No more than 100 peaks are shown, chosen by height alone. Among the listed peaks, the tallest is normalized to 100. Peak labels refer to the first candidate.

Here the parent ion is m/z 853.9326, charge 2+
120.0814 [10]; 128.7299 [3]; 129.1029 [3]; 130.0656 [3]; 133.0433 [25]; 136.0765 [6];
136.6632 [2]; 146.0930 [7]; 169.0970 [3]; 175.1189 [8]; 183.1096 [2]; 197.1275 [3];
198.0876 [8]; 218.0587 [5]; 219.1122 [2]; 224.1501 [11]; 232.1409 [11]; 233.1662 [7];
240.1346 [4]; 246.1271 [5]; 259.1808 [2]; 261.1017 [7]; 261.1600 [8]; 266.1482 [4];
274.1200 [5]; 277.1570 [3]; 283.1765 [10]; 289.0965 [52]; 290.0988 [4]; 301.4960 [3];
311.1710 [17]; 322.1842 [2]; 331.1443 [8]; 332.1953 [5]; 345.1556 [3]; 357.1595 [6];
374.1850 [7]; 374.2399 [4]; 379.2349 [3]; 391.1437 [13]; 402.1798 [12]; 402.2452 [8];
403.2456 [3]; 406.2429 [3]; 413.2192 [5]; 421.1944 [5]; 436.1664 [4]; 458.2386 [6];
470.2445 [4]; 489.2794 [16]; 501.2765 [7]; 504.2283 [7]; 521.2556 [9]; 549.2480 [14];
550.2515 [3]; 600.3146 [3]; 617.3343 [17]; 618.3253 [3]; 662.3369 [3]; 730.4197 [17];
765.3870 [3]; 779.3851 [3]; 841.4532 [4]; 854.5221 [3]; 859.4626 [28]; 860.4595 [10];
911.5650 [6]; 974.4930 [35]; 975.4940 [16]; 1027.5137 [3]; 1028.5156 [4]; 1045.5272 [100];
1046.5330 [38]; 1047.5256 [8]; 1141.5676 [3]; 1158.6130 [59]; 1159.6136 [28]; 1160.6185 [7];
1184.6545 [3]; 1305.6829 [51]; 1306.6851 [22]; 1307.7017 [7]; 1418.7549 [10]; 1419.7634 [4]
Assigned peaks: 120.0814 = imm F | 133.0433 = imm C(cam) | 175.1189 = y1 | 218.0587 = GC[Carbamidomethyl] internal | 232.1409 = y2 | 233.1662 = LF-CO internal | 246.1271 = C[Carbamidomethyl]L-CO internal | 261.1017 = a3 | 261.1600 = LF internal | 274.1200 = C[Carbamidomethyl]L internal | 289.0965 = b3 | 290.0988 = b3 M+1 | 331.1443 = GC[Carbamidomethyl]L internal | 332.1953 = FIA internal | 374.1850 = a4 | 402.1798 = b4 | 402.2452 = y4 | 403.2456 = y4 M+1 | 489.2794 = y5 | 521.2556 = a5 | 549.2480 = b5 | 550.2515 = b5 M+1 | 600.3146 = y6-NH3 | 617.3343 = y6 | 662.3369 = b6 | 730.4197 = y7 | 841.4532 = y8-H2O | 859.4626 = y8 | 860.4595 = y8 M+1 | 974.4930 = y9 | 975.4940 = y9 M+1 | 1027.5137 = y10-H2O | 1045.5272 = y10 | 1046.5330 = y10 M+1 | 1158.6130 = y11 | 1159.6136 = y11 M+1 | 1160.6185 = y11 M+2 | 1305.6829 = y12 | 1306.6851 = y12 M+1 | 1418.7549 = y13 | 1419.7634 = y13 M+1
Peptide matches:
* AGC[Carbamidomethyl]LFIADEIQSGLGR	very strong, 99%
Modified residues: carbamidomethylation on C3 | Chemical formula: C73H119N21O24S | Calculated mass: 1705.8458 Da | Precursor mass error: +2.9 ppm | Explained intensity: 77% | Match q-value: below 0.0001 | Source protein: ornithine aminotransferase (rocD, A0ABY6IER2) | Residues: 227-242 | Protein's organism: Streptomyces peucetius | Observed mass: 1705.851 Da | Order taken from the database: A1-C3, G13-L14

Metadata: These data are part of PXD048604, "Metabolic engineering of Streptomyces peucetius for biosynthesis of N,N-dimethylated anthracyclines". The sample was taken from Streptomyces peucetius subsp. caesius. The sample was digested using trypsin. Mass spectrometer: Q Exactive HF. Fragmentation method: HCD.